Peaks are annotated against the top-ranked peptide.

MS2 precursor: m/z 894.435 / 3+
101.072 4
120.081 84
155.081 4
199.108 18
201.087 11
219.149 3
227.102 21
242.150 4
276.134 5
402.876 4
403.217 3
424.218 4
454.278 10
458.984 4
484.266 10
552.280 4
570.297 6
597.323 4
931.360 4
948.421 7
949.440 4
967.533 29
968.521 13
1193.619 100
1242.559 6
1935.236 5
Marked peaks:
ion	m/z
immonium Q	101.072
immonium F	120.081
b_2	201.087
internal LQ	242.150
internal FQ	276.134
b_4-H2O	424.218
y_4	454.278
y_9 2+	484.266
b_5-H2O	552.280
b_5	570.297
y_11 2+	597.323
y_9	967.533
y_11	1193.619
b_10	1242.559
Ranked matches:
#1 EALQQYM(ox)SFQFVPEPSTLDAHVK, 0.90
PTMs: oxidation on M7
Chemical formula: C121H181N29O38S
Monoisotopic mass: 2680.2843 Da
Share of listed intensity explained: 76%
Cleavages seen: 6 of 22
From protein: Asparagine synthetase [glutamine-hydrolyzing] 1 (asnB, P54420)
Location: 179-201
Species: Bacillus subtilis
Observed mass: 2680.283 Da

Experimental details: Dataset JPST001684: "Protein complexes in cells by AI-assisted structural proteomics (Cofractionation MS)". The sample is from Bacillus subtilis subsp. subtilis str. 168. Experimental condition: strain: 168. Proteolytic enzyme: trypsin. The experiment used Q Exactive as its mass spectrometer.